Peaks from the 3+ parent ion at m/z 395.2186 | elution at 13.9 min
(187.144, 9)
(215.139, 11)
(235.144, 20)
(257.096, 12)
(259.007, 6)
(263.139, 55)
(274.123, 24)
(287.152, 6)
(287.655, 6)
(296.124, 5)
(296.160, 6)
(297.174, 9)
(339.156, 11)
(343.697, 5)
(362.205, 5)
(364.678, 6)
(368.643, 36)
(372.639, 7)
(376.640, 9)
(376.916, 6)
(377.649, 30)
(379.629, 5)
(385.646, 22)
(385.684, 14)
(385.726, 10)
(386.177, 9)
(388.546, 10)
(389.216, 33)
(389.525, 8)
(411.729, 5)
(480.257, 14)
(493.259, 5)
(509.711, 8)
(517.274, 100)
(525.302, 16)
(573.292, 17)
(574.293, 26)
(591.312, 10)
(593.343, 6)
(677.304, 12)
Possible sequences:
* HQTLLGATGTGK (confidence 0.80)
Precursor neutral mass: 1182.634 Da
Annotated peaks:
(187.144, 9) none
(215.139, 11) none
(235.144, 20) none
(257.096, 12) none
(259.007, 6) none
(263.139, 55) none
(274.123, 24) none
(287.152, 6) y7-H2O^2
(287.655, 6) none
(296.124, 5) none
(296.160, 6) y7^2
(297.174, 9) b5^2
(339.156, 11) none
(343.697, 5) y8-H2O^2
(362.205, 5) y4
(364.678, 6) none
(368.643, 36) none
(372.639, 7) none
(376.640, 9) none
(376.916, 6) none
(377.649, 30) none
(379.629, 5) none
(385.646, 22) none
(385.684, 14) none
(385.726, 10) none
(386.177, 9) none
(388.546, 10) none
(389.216, 33) p-H2O^3
(389.525, 8) none
(411.729, 5) b8^2
(480.257, 14) b4
(493.259, 5) none
(509.711, 8) none
(517.274, 100) none
(525.302, 16) none
(573.292, 17) none
(574.293, 26) none
(591.312, 10) y7
(593.343, 6) b5
(677.304, 12) none

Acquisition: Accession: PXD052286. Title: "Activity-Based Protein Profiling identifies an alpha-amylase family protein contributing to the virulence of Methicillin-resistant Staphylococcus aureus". The sample derives from Staphylococcus aureus. Sample details: strain: USA300 JE2; material: cells; medium: tryptic soy agar with 100 mM MgCl2; time: 24 h growth; extract: streptavidin enrichment of probe-labelled proteins. Protein cleavage by trypsin. The spectra come from LTQ Orbitrap, and fragmentation was by CID.